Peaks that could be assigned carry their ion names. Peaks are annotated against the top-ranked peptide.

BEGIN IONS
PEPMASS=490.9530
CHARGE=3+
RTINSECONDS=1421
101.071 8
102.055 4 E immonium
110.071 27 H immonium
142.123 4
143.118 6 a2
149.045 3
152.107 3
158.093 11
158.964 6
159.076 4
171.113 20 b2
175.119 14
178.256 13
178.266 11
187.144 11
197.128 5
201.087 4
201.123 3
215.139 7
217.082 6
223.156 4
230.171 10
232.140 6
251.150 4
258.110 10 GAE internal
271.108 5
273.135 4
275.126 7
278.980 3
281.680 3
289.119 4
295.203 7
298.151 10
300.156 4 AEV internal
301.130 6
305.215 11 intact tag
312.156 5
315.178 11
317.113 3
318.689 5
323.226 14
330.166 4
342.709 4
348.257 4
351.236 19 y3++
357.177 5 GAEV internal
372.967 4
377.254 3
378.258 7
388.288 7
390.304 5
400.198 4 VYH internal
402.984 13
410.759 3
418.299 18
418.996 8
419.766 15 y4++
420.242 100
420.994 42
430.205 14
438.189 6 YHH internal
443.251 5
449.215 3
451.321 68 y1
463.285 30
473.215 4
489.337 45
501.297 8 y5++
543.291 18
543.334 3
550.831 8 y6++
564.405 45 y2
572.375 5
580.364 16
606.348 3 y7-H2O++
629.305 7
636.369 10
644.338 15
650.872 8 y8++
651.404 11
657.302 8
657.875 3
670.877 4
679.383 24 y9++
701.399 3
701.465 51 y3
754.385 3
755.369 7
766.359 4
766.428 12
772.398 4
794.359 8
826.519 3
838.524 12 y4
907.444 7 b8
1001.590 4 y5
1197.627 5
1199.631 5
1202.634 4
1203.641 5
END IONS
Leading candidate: IGAEVYHHLK[TMTpro] - almost certain, 99%
Calculated monoisotopic mass: 1469.8315 Da
Precursor error: +3.8 ppm
Intensity explained: 34%
Observed mass: 1469.837 Da
Residues whose order the peaks leave open: A3-E4

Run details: Organism: Mus musculus. Sample conditions: material: heart. The protease here was trypsin. Note that the data were acquired on Orbitrap Fusion Lumos with HCD fragmentation.